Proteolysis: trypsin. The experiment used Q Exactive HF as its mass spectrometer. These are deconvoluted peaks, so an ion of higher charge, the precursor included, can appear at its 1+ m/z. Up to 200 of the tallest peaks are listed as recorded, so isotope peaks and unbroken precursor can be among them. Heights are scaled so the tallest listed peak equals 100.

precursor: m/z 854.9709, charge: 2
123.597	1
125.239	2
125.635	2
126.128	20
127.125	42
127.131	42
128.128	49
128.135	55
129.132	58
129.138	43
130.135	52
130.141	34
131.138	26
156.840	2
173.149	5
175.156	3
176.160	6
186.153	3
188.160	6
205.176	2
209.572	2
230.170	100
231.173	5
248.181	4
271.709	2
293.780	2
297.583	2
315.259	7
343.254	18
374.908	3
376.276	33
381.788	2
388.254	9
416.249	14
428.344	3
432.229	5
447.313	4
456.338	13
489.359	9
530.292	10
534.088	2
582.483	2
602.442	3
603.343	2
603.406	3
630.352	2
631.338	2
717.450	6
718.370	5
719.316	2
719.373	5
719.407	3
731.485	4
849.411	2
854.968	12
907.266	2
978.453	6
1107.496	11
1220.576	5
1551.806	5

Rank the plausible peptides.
{"[TMT6plex]-WNTSMEELLK[TMT6plex]": "firm, 99%"}

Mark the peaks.
126.128 is reporter ion | 127.125 is reporter ion | 127.131 is reporter ion | 128.128 is reporter ion | 128.135 is reporter ion | 129.132 is reporter ion | 129.138 is reporter ion | 130.135 is reporter ion | 130.141 is reporter ion | 131.138 is reporter ion | 230.170 is cleaved tag | 231.173 is cleaved tag isotope | 376.276 is y1 | 388.254 is a1 | 416.249 is b1 | 489.359 is y2 | 530.292 is b2 | 602.442 is y3 | 603.343 is a3 | 631.338 is b3 | 718.370 is b4 | 731.485 is y4 | 849.411 is b5 | 854.968 is p 2+ | 978.453 is b6 | 1107.496 is b7 | 1220.576 is b8

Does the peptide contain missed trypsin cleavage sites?
No site was missed.

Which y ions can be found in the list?
y1, y2, y3 and y4.

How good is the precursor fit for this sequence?
Against the calculated m/z of 854.9708, the error is +0.1 ppm.